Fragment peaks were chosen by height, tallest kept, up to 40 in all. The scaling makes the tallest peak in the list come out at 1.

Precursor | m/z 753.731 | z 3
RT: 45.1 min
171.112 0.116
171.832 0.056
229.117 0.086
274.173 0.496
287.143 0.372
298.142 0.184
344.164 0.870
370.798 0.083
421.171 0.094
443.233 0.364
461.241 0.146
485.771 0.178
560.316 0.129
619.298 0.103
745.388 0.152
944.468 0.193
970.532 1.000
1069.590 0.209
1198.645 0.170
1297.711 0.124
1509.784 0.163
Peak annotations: 560.316 y(6) | 970.532 y(10) | 485.771 y(10)++ | 1198.645 y(12) | 1297.711 y(13) | 287.143 b(2) | 344.164 b(3) | 443.233 b(4) | 171.112 internal-LG | 229.117 internal-EV | 298.142 internal-PAE | 421.171 internal-FSGE
Interpretation: [+42.0106]-MLGVFSGEVVEVPAELVAAGSR (prob. 0.90)
Calculated mass: 2258.1617 Da; Explained intensity: 70%; Bonds covered: 7 of 21; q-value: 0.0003; Observed mass: 2258.171 Da

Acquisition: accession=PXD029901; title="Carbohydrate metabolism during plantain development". Sample organism: Musa AAB Group. Conditions of this sample: material: fruit pulp; extract: phenol extraction, ammonium acetate precipitation, tryptic digest. For digestion, trypsin was used. The experiment used Q Exactive as its mass spectrometer.